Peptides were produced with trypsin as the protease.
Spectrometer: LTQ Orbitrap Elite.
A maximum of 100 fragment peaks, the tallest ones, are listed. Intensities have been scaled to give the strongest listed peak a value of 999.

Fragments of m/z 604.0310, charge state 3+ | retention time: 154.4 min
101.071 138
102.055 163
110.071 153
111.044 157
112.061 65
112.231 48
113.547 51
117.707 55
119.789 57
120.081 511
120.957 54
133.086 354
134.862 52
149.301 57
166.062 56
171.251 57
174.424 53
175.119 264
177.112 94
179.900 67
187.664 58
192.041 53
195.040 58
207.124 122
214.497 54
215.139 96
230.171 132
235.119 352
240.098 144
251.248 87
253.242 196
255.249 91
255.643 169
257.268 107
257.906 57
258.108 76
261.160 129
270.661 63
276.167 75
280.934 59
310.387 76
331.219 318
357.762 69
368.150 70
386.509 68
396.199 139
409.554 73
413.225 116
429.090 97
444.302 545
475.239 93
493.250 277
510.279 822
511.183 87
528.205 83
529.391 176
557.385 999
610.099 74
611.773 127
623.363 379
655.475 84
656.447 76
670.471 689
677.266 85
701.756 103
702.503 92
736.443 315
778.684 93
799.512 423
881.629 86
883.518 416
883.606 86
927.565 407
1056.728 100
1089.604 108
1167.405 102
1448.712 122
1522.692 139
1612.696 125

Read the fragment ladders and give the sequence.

A precursor at m/z 604.0310 with charge 3+ means a neutral mass of 1809.071 Da.

For the y series, read from the C-terminus and start from water plus a proton (19.018):
y1 175.119: +156.101 = R
y2 276.167: +101.048 = T
y3 413.225: +137.058 = H
y4 510.279: +97.054 = P
y5 623.363: +113.084 = L/I
y6 736.443: +113.080 = L/I
y7 883.518: +147.075 = F
Going from the last y ion to the whole peptide (MH+): 926.56 = an unassigned stretch

Take a proton (1.007) as the start and read the b series from the N-terminus:
b1 331.219: +330.212 = T with the terminal +229.16
b2 444.302: +113.083 = L/I
b3 557.385: +113.083 = L/I
b4 670.471: +113.086 = L/I
b5 799.512: +129.041 = E
b6 927.565: +128.053 = Q

[TMT6plex]-TLLLEQFILPHTR matches; calculated mass 1809.072 Da. These steps cannot tell L from I.

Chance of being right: 0.99
What each peak is: imm(Q) at 101.071; imm(E) at 102.055; imm(H) at 110.071; imm(F) at 120.081; y1 at 175.119; internal PH-CO at 207.124; tag ion at 230.171; internal PH at 235.119; internal EQ-H2O at 240.098; y4 2+ at 255.643; internal EQ at 258.108; internal FI at 261.160; y2 at 276.167; b1 at 331.219; y3-NH3 at 396.199; y3 at 413.225; b2 at 444.302; y4-NH3 at 493.250; y4 at 510.279; a3 at 529.391; b3 at 557.385; y5 at 623.363; b4 at 670.471; y6 at 736.443; b5 at 799.512; y7 at 883.518; b6 at 927.565